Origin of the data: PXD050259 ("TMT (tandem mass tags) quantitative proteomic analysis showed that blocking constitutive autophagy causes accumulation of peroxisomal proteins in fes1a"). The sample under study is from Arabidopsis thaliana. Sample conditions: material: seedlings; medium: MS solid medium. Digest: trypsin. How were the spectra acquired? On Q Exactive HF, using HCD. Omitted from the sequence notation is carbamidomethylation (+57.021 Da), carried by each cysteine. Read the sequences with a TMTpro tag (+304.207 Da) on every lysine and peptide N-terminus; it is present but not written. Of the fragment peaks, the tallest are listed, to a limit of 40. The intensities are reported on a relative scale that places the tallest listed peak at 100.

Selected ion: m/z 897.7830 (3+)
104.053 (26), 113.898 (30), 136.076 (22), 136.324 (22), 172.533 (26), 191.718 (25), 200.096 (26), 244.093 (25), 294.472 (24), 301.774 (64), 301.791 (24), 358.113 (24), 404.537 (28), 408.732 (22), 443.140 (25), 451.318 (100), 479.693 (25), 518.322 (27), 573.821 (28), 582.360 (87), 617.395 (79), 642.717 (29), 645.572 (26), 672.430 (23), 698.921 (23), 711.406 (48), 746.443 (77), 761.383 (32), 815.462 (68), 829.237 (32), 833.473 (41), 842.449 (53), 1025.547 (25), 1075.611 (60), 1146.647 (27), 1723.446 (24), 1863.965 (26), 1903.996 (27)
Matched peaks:
104.053,imm M
244.093,internal NE
451.318,y(1)
518.322,b(2)
582.360,y(2)
617.395,b(3)
711.406,y(3)
746.443,b(4)
815.462,b(5)-H2O
833.473,b(5)
842.449,y(4)
1075.611,b(7)
1146.647,b(8)
Possible identities:
  NVVESLEAMNEEEAMEMK [90%]
PTMs: only the fixed ones | Calculated mass: 2690.3098 Da | Intensity explained: 51% | Backbone bonds with an ion: 10 of 17 | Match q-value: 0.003 | Residues whose order the peaks leave open: N1-V2, L6-E7, M9-A14